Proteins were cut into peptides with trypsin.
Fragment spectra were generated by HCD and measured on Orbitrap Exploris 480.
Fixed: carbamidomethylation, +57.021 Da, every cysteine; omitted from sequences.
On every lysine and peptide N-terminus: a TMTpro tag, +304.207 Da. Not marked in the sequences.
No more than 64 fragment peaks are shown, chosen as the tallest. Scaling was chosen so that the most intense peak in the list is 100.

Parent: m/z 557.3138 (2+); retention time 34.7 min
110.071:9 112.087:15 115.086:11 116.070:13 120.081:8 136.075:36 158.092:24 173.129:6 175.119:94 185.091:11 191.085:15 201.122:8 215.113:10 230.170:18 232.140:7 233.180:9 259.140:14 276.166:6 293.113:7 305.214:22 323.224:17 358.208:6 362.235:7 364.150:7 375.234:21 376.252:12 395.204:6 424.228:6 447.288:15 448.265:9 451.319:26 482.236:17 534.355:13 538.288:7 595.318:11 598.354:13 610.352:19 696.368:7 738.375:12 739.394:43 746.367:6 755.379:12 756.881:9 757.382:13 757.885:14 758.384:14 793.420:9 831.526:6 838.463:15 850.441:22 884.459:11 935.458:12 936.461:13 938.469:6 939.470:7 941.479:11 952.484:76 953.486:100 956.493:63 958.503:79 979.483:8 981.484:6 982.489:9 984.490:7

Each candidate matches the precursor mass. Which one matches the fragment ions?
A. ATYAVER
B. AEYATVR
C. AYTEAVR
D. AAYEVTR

Answer: D

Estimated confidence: very high
Fragment matches: {"175.119": "y1", "276.166": "y2", "375.234": "y3", "738.375": "y6", "376.252": "b1", "447.288": "b2", "610.352": "b3", "739.394": "b4", "838.463": "b5", "158.092": "y1-17", "259.140": "y2-17", "358.208": "y3-17", "364.150": "internal AYE", "112.087": "imm R-17", "136.075": "imm Y", "305.214": "tag ion"}